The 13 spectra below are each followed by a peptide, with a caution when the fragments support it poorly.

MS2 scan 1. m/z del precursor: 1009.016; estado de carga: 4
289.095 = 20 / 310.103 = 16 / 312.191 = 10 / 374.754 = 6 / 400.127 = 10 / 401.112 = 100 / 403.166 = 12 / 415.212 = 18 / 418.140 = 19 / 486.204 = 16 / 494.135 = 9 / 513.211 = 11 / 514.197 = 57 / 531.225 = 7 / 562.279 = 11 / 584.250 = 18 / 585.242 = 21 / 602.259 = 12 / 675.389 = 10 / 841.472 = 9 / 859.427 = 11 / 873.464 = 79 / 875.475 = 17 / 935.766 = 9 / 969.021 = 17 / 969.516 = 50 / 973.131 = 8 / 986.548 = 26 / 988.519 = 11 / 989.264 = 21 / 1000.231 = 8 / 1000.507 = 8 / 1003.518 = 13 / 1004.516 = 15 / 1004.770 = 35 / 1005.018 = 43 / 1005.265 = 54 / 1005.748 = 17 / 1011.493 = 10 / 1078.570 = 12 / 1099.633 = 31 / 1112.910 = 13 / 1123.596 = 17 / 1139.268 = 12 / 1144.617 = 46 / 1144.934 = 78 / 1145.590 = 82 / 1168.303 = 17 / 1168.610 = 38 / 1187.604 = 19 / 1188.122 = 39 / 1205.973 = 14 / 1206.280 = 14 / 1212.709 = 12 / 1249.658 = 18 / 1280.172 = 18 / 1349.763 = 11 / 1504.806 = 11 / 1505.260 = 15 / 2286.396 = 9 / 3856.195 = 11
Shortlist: not identified

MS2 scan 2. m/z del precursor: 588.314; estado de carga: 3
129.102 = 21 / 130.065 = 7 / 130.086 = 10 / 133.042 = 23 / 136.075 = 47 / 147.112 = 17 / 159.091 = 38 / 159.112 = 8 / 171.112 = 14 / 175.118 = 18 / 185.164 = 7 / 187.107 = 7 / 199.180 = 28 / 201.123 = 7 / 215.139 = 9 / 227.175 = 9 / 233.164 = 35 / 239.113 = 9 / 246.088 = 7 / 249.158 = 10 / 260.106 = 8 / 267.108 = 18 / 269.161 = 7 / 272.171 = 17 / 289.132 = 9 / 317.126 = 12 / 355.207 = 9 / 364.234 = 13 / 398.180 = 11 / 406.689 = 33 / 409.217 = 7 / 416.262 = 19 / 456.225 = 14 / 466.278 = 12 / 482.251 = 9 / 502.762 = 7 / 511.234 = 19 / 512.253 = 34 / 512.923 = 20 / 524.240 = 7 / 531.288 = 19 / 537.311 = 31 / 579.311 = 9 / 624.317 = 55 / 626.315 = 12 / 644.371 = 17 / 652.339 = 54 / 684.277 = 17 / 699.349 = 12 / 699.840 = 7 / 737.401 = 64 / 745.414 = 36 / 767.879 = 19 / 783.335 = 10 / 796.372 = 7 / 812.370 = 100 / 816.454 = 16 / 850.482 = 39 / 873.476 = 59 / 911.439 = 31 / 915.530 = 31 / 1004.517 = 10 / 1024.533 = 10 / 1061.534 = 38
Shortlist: no reliable match

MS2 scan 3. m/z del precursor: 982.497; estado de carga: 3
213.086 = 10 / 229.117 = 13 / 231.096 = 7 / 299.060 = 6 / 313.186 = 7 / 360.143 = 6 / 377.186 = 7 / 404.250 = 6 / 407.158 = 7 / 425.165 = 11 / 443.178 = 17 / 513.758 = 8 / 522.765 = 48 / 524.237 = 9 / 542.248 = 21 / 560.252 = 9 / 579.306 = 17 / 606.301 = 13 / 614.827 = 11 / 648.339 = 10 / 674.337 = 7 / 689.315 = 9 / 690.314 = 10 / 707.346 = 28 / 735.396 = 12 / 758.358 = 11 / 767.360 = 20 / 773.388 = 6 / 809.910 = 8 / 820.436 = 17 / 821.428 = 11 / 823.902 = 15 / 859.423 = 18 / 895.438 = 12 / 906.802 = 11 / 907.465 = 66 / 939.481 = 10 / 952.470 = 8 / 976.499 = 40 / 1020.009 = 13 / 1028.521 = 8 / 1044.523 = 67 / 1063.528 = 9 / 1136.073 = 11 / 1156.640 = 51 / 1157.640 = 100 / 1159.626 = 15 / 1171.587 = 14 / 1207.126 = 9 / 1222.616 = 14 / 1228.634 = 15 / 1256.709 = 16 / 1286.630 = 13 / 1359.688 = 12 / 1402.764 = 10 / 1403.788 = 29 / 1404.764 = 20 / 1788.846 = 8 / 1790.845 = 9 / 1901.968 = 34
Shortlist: not identified

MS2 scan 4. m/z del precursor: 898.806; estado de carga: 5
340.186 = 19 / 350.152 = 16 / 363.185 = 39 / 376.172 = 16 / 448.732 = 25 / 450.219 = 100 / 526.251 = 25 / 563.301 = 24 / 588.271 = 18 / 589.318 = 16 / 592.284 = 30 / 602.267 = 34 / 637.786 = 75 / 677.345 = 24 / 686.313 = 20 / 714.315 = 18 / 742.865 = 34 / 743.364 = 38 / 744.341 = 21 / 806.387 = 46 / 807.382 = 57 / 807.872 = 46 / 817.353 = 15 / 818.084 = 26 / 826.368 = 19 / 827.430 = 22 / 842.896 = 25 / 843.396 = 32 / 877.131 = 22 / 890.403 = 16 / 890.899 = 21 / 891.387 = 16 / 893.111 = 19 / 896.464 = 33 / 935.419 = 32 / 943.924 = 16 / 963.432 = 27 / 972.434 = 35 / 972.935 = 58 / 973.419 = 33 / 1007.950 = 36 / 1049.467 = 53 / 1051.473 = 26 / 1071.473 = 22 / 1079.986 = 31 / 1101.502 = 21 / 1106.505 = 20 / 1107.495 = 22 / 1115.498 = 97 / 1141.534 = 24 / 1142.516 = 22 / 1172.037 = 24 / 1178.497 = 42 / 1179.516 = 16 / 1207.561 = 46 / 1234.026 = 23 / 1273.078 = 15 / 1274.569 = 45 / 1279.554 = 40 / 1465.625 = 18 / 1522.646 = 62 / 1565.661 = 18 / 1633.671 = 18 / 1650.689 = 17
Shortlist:
1. THHPLGAGAGSGC[Carbamidomethyl]APLEADSGASGALAMFFQGGETENEENLSSEK isolated at M+1 (confidence 0.99)
Mods: carbamidomethylation on C13 | Order not shown by the fragments: T1-H3, P4-C13, D19-S20, G33-E34, S43-K45
Peak assignments:
- y3 +SEK, 363.185
- y4 +S, 450.219
- y5 +L, 563.301
- y6 +N, 677.345
- y7 +E, 806.387
- y8 +E, 935.419
- y9 +N, 1049.467
- y10 +E, 1178.497
- y11 +T, 1279.554
- y13 +GE, 1465.625
- y14 +G, 1522.646
- y15 +Q, 1650.689
- y17++ +FF, 972.935
- b3 +THH, 376.172
- b13++, 602.267
- b14 +A, 1274.569
- b14++, 637.786
- b15++ +P, 686.313
- b16++ +L, 742.865
- b17++ +E, 807.382
- b18++ +A, 842.896
- b20++ +DS, 943.924
- b21++ +G, 972.434
- b22++ +A, 1007.950
- b23++ +S, 1051.473
- b24++ +G, 1079.986
- b25++ +A, 1115.498
- b26++ +L, 1172.037
- b27++ +A, 1207.561
- b28++ +M, 1273.078
- y15-NH3, 1633.671
- y15-NH3++, 817.353
- b21-H2O++, 963.432
- b25-H2O++, 1106.505
- internal PLE, 340.186
- internal AMF, 350.152
- internal PLEAD, 526.251
- b16++ 13C, 743.364
- b17++ 13C, 807.872
- b18++ 13C, 843.396
- y10 13C, 1179.516

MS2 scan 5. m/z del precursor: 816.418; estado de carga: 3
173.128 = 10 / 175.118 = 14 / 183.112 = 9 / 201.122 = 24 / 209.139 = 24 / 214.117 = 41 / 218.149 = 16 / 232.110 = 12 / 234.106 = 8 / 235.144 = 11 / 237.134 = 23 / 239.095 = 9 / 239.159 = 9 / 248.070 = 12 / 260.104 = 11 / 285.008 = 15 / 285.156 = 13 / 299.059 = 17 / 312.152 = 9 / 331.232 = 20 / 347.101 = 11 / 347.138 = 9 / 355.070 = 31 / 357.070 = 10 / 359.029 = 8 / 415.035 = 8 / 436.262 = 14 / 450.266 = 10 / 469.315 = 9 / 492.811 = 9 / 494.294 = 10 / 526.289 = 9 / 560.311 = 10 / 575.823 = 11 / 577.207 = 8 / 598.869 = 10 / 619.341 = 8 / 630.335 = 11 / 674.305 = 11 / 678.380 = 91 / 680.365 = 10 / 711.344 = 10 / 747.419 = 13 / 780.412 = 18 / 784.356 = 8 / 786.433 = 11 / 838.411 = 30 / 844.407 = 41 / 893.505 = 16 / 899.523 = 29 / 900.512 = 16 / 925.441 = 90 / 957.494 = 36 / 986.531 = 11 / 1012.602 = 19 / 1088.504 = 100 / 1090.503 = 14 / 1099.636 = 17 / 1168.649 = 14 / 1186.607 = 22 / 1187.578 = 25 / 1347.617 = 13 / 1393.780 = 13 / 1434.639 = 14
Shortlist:
1. LSETLKNLLSC[Carbamidomethyl]VYSC[Carbamidomethyl]PSYIAK isolated at M+1 (confidence 0.99)
Mods: carbamidomethylation on C11 and carbamidomethylation on C15 | Order not shown by the fragments: L1-S2, E3-N7, P16-S17, A20-K21
Peak assignments:
- y2 +AK, 218.149
- y3 +I, 331.232
- y4 +Y, 494.294
- y6 +PS, 678.380
- y7 +C[Carbamidomethyl], 838.411
- y8 +S, 925.441
- y9 +Y, 1088.504
- y10 +V, 1187.578
- y11 +C[Carbamidomethyl], 1347.617
- y11++, 674.305
- y12 +S, 1434.639
- b2 +LS, 201.122
- b7, 786.433
- b8 +L, 899.523
- b8++, 450.266
- b9 +L, 1012.602
- b10 +S, 1099.636
- b11++ +C[Carbamidomethyl], 630.335
- b2-H2O, 183.112
- b3-H2O, 312.152
- b5-H2O, 526.289
- a2, 173.128
- internal C[Carbamidomethyl]V-CO, 232.110
- internal SC[Carbamidomethyl], 248.070
- internal C[Carbamidomethyl]V, 260.104
- internal SC[Carbamidomethyl]V, 347.138
- internal LKNL, 469.315
- b8 13C, 900.512

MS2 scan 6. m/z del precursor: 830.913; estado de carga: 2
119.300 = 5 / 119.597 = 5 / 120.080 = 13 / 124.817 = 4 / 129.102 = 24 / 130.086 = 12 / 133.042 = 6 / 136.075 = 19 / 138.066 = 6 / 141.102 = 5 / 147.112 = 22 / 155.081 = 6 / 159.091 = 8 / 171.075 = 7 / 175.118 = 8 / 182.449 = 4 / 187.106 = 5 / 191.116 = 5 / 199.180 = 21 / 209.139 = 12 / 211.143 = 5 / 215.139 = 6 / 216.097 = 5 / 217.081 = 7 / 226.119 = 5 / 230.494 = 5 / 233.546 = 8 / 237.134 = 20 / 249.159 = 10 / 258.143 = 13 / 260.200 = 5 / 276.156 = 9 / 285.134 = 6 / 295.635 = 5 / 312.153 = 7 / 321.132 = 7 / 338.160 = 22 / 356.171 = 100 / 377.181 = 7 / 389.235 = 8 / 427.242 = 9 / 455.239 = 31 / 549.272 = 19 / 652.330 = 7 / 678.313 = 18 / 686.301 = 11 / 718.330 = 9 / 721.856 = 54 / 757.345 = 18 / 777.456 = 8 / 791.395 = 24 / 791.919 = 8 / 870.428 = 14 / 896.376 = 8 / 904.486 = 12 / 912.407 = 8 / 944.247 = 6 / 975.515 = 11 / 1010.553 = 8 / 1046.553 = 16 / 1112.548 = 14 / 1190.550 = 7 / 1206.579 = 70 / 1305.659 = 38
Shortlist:
1. AFHVC[Carbamidomethyl]AAILEC[Carbamidomethyl]LEK (confidence 0.99)
Mods: carbamidomethylation on C5 and carbamidomethylation on C11 | Order not shown by the fragments: A1-F2
Peak assignments:
- y1 +K, 147.112
- y2 +E, 276.156
- y3 +L, 389.235
- y4 +C[Carbamidomethyl], 549.272
- y5 +E, 678.313
- y6 +L, 791.395
- y7 +I, 904.486
- y8 +A, 975.515
- y9 +A, 1046.553
- y10 +C[Carbamidomethyl], 1206.579
- y11 +V, 1305.659
- y12++ +H, 721.856
- b3 +AFH, 356.171
- b4 +V, 455.239
- b6 +C[Carbamidomethyl]A, 686.301
- b7 +A, 757.345
- b8 +I, 870.428
- b10 +LE, 1112.548
- y1-H2O, 129.102
- y1-NH3, 130.086
- y2-H2O, 258.143
- b3-H2O, 338.160
- a2, 191.116
- a4, 427.242
- internal HV-CO, 209.139
- internal HV, 237.134
- internal FH, 285.134
- immonium F, 120.080
- immonium C(cam), 133.042

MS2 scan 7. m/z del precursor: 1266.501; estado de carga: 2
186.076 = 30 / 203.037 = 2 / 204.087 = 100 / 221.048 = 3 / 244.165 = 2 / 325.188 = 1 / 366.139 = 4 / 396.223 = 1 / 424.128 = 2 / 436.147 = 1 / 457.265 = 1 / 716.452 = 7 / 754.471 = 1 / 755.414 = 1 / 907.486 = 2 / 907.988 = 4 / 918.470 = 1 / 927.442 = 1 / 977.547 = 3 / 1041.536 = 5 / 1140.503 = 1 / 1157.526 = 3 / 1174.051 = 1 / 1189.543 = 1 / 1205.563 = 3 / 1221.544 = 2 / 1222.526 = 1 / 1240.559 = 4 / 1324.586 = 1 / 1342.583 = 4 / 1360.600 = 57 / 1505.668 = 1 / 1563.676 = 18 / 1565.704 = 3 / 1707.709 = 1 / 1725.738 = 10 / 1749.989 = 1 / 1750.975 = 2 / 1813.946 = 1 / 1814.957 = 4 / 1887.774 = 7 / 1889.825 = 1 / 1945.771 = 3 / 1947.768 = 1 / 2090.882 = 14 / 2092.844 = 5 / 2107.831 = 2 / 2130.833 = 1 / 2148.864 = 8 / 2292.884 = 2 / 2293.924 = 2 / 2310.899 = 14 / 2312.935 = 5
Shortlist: unassigned

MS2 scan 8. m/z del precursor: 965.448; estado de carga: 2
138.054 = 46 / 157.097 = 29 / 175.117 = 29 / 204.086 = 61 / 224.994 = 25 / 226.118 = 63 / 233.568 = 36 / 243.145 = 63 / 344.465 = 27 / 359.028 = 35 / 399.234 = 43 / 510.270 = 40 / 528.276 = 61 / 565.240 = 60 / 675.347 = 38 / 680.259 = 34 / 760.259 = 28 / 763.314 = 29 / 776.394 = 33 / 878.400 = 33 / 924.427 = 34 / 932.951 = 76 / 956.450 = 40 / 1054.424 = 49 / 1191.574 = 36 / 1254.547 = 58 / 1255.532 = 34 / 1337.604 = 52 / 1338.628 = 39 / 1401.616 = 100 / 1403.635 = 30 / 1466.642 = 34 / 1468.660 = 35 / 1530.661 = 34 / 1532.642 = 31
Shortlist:
1. GVNKEFTVNIM[Oxidation]DTC[Carbamidomethyl]ER isolated at M+1 (confidence 0.99)
Mods: oxidation on M11 and carbamidomethylation on C14 | Order not shown by the fragments: G1-V2, N3-K4, N9-M11, T13-E15
Peak assignments:
- y1 +R, 175.117
- y4 +TC[Carbamidomethyl]E, 565.240
- y5 +D, 680.259
- y8 +NIM[Oxidation], 1054.424
- y10 +TV, 1254.547
- y11 +F, 1401.616
- y12 +E, 1530.661
- b2 +GV, 157.097
- b4 +NK, 399.234
- b5 +E, 528.276
- b6 +F, 675.347
- b7 +T, 776.394
- y6-CH4SO, 763.314
- y11-CH4SO, 1337.604
- y12-CH4SO, 1466.642
- b5-H2O, 510.270
- a3, 243.145
- prec-CH4SO++, 932.951
- y10 13C, 1255.532
- y11-CH4SO 13C, 1338.628

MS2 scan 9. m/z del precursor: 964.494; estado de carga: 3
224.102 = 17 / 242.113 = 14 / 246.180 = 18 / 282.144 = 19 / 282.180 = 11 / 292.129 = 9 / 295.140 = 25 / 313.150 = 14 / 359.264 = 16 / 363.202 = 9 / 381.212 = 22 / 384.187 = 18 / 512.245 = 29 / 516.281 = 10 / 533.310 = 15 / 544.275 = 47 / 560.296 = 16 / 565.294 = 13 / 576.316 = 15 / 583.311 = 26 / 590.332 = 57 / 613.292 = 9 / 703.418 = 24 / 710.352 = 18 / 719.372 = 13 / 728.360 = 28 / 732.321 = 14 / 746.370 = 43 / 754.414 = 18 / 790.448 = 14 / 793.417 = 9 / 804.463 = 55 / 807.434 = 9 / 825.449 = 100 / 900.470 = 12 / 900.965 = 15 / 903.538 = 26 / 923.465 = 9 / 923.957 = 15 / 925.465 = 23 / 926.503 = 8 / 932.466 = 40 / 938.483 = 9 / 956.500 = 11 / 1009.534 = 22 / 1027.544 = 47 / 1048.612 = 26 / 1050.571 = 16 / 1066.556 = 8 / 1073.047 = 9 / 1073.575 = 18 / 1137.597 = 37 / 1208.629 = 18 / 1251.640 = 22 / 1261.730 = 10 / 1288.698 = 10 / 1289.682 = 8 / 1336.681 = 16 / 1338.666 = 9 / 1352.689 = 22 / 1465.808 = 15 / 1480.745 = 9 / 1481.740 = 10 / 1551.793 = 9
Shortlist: unidentified

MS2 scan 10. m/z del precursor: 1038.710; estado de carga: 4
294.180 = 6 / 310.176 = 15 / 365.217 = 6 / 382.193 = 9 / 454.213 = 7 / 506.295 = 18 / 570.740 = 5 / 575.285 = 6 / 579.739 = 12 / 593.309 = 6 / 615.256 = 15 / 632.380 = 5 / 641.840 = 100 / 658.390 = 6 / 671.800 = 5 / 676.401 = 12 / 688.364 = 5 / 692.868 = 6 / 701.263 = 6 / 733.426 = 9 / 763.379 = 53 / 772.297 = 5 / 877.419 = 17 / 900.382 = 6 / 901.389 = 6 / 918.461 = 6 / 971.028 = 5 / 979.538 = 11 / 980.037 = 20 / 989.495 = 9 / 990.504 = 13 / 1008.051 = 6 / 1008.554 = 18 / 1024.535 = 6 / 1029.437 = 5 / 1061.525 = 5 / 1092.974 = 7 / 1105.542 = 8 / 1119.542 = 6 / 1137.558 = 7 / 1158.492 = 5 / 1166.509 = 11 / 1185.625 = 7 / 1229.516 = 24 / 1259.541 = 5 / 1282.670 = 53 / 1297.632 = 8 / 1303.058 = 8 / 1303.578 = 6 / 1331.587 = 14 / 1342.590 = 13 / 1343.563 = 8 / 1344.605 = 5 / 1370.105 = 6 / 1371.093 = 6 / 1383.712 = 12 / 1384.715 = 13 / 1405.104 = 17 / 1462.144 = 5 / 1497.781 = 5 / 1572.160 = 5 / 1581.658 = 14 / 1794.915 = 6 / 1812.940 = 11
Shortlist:
1. EEAKPESEEEAIFGSWFWDRDEAC[Carbamidomethyl]FDLNPC[Carbamidomethyl]PVYK isolated at M+1 (confidence 0.99)
Mods: carbamidomethylation on C24 and carbamidomethylation on C30 | Order not shown by the fragments: E1-E8, W18-A23, C24-F25, P29-C30, P31-V32, Y33-K34
Peak assignments:
- y2 +YK, 310.176
- y4 +PV, 506.295
- y6 +PC[Carbamidomethyl], 763.379
- y6++, 382.193
- y7 +N, 877.419
- y8 +L, 990.504
- y9 +D, 1105.542
- y17++, 1092.974
- y18++ +F, 1166.509
- y19++ +W, 1259.541
- y20++ +S, 1303.058
- y21++ +G, 1331.587
- y22++ +F, 1405.104
- b8, 900.382
- b9 +E, 1029.437
- b10 +E, 1158.492
- b10++, 579.739
- b11 +A, 1229.516
- b11++, 615.256
- b12 +I, 1342.590
- b12++, 671.800
- b23++, 1370.105
- b10-H2O++, 570.740
- b16-H2O++, 901.389
- b26-H2O++, 1572.160
- internal PC[Carbamidomethyl]PV, 454.213
- internal PESEEE, 701.263
- y20++ 13C, 1303.578

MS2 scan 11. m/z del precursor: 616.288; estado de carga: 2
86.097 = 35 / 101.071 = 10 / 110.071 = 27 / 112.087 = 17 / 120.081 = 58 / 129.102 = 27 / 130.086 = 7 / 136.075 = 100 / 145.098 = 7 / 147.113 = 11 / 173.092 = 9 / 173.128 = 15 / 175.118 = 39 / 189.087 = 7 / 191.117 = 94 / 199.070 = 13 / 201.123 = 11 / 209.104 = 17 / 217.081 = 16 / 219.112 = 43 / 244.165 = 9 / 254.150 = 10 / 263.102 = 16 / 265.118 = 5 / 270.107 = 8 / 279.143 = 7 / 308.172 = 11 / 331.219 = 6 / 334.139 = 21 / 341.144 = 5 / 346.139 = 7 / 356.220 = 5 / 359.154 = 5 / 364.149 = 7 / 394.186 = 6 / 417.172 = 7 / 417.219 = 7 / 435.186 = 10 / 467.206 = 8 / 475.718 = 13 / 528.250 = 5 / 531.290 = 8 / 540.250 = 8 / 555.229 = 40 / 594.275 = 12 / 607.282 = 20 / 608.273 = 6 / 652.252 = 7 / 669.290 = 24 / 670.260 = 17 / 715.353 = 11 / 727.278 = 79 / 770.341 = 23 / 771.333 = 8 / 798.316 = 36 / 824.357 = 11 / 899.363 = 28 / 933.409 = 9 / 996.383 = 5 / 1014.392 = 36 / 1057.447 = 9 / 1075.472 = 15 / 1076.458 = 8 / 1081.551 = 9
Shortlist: no reliable match

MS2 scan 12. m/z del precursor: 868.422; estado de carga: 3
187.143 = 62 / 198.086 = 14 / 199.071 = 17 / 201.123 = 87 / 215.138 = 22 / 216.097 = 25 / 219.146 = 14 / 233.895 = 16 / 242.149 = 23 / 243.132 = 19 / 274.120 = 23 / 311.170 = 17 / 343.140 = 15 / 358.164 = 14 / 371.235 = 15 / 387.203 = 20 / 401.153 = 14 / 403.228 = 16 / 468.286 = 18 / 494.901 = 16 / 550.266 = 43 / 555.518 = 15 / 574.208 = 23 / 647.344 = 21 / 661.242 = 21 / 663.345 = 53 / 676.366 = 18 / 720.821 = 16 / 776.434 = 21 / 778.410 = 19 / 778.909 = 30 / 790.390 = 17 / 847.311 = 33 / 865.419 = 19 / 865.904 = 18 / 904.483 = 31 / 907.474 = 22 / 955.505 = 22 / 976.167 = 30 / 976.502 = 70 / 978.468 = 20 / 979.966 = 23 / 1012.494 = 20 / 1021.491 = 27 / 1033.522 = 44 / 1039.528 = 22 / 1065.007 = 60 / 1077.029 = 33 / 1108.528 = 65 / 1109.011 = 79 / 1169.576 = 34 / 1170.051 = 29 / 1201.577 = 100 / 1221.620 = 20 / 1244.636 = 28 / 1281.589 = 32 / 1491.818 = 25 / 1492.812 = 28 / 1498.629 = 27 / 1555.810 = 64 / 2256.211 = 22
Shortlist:
1. SIWSSSMMHPGPSALEQLLM[Oxidation]QQK isolated at M+1 (confidence 0.99)
Mods: oxidation on M20 | Order not shown by the fragments: S1-I2, S6-H9, P10-L15, Q21-K23
Peak assignments:
- y3 +QQK, 403.228
- y4 +M[Oxidation], 550.266
- y5 +L, 663.345
- y6 +L, 776.434
- y7 +Q, 904.483
- y8 +E, 1033.522
- y14, 1555.810
- y14++, 778.410
- y18++, 1021.491
- y19++ +S, 1065.007
- y20++ +S, 1108.528
- y21++ +W, 1201.577
- b2 +SI, 201.123
- b3 +W, 387.203
- y14-CH4SO, 1491.818
- y18-H2O++, 1012.494
- y21-CH4SO++, 1169.576
- y14++ 13C, 778.909
- y14-CH4SO 13C, 1492.812

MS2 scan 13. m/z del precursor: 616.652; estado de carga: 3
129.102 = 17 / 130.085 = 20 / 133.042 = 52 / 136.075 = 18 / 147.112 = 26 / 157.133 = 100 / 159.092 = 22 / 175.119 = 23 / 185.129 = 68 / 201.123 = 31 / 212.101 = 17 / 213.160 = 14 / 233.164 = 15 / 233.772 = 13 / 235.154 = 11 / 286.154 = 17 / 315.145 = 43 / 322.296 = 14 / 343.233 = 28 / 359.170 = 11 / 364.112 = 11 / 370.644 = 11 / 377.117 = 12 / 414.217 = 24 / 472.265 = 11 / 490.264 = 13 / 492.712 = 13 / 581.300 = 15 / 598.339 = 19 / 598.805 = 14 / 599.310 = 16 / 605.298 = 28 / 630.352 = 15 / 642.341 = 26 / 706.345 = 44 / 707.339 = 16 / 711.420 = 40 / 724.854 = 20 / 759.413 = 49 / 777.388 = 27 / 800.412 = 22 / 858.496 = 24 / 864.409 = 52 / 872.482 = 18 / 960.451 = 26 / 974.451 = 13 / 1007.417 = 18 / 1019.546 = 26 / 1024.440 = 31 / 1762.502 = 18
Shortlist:
1. AIVWQLLC[Carbamidomethyl]SATDM[Oxidation]PVK (confidence 0.99)
Mods: carbamidomethylation on C8 and oxidation on M13 | Order not shown by the fragments: A1-I2, V3-Q5, P14-V15
Peak assignments:
- y1 +K, 147.112
- y3 +PV, 343.233
- y4 +M[Oxidation], 490.264
- y5 +D, 605.298
- y6 +T, 706.345
- y7 +A, 777.388
- y8 +S, 864.409
- y9 +C[Carbamidomethyl], 1024.440
- b2 +AI, 185.129
- b5 +VWQ, 598.339
- b6 +L, 711.420
- y1-H2O, 129.102
- y1-NH3, 130.085
- y4-H2O, 472.265
- y6-CH4SO, 642.341
- y8-CH4SO, 800.412
- y9-CH4SO, 960.451
- y9-NH3, 1007.417
- b5-NH3, 581.300
- a2, 157.133
- internal IV, 213.160
- internal VW, 286.154
- internal WQ, 315.145
- internal TDM[Oxidation], 364.112
- internal VWQ, 414.217
- immonium C(cam), 133.042
- immonium W, 159.092
- y6 13C, 707.339

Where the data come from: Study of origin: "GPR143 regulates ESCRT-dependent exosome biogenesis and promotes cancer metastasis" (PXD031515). Derived from Homo sapiens. The instrument was Q Exactive.